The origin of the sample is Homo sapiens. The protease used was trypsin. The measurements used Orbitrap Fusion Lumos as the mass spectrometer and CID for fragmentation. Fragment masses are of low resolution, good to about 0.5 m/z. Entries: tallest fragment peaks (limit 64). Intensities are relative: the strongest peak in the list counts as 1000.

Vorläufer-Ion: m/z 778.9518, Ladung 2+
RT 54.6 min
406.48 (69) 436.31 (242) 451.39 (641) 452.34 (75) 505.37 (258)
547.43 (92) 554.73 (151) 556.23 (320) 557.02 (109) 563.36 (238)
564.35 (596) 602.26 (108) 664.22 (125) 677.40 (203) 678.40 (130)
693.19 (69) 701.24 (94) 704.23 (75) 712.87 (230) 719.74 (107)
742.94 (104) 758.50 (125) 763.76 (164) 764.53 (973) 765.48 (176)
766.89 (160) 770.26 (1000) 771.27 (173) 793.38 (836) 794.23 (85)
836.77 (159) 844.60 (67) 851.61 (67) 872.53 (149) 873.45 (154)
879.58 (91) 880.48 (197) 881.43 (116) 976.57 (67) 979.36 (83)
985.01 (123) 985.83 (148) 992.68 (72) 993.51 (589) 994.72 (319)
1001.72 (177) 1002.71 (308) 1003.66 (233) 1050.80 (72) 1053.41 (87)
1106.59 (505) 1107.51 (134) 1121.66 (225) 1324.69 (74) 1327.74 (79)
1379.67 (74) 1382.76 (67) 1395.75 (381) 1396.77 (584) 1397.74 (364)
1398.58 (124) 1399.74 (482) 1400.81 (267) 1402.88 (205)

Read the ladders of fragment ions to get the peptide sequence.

The uncharged mass of the precursor at m/z 778.9518 (2+) is 1555.889 Da.

Series: y; read from: C-terminus; start: water plus a proton (19.018):
y1 451.39: +432.37 = K(+304.21)
y3 677.40: +226.01 = possibly E + P, or L/I + L/I
y4 764.53: +87.13 = S
y5 879.58: +115.05 = D
y7 1121.66: +242.08 = possibly E + L/I, or N + Q
Spacing between the final y ion and MH+: 435.24 = M with the terminal +304.21

The b ladder begins at 1.007 (a proton) and is read from the N-terminus:
b1 436.31: +435.30 = M with the terminal +304.21
b3 678.40: +242.09 = possibly E + L/I, or N + Q
b4 793.38: +114.98 = D
b5 880.48: +87.10 = S
b7 1106.59: +226.11 = possibly E + P, or L/I + L/I
MH+ - H2O - last b ion: 432.30 = K(+304.21)

Partial sequence: [TMTpro]-M(242.09 Da)DS(226.11 Da)K[TMTpro].

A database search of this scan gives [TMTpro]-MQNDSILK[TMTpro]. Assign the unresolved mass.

242.09 Da is QN, whose residues add up to 242.102.
226.11 Da is IL, whose residues add up to 226.168.
Its calculated mass is 1555.889 Da, and the precursor gives 1555.889.

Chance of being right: 0.99
Peak identities: 436.31 b1 | 451.39 y1 | 452.34 y1 isotope | 547.43 y2-NH3 or b2-NH3 | 564.35 b2 or y2 | 677.40 y3 | 678.40 b3 | 764.53 y4 | 765.48 y4 isotope | 770.26 parent-H2O 2+ | 793.38 b4 | 794.23 b4 isotope | 879.58 y5 | 880.48 b5 | 881.43 b5 isotope | 993.51 y6 or b6 | 1106.59 b7 | 1107.51 b7 isotope | 1121.66 y7